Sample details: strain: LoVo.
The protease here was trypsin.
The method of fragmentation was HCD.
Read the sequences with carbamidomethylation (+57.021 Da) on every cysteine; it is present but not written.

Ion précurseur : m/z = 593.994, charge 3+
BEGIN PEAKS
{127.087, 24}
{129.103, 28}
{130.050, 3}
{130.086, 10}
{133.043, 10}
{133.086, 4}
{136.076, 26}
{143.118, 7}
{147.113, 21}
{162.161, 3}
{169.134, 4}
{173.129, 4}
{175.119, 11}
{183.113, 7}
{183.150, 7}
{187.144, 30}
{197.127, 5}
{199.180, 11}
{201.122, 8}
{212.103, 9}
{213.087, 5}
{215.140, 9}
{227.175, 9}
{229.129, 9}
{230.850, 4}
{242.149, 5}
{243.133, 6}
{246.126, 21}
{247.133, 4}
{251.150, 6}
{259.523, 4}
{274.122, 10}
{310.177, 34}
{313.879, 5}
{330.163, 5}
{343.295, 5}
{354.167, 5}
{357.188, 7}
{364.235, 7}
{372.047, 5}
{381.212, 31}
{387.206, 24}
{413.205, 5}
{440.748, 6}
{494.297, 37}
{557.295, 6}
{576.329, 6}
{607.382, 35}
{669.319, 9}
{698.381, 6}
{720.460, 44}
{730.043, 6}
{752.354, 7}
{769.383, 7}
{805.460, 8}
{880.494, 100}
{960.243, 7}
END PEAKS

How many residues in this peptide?
15 residues in total.

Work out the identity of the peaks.
147.113 y1, 310.177 y2, 381.212 y3, 494.297 y4, 607.382 y5, 720.460 y6, 880.494 y7, 440.748 y7++, 229.129 b2, 357.188 b3, 129.103 y1-H2O, 130.086 y1-NH3, 212.103 b2-NH3, 669.319 b6-NH3, 769.383 b7-H2O, 173.129 int(SL-CO), 183.113 int(SL-H2O), 187.144 int(TI-CO), 197.127 int(TI-H2O), 199.180 int(LL-CO), 201.122 int(SL), 215.140 int(TI), 227.175 int(LL), 243.133 int(LE), 246.126 int(IC-CO), 274.122 int(IC), 387.206 int(ICL), 133.043 imm(C(cam)), 136.076 imm(Y)

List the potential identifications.
[+43.0058]-GKQSLETICLLLAYK [high, 99%]

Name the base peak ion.
The peak at m/z 880.494 belongs to y7, i.e. the last 7 residues (CLLLAYK), charge 1+.

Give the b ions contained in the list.
b2 and b3.

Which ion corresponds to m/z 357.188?
The signal at m/z 357.188 corresponds to b3, namely the first 3 residues (GKQ), charge 1+.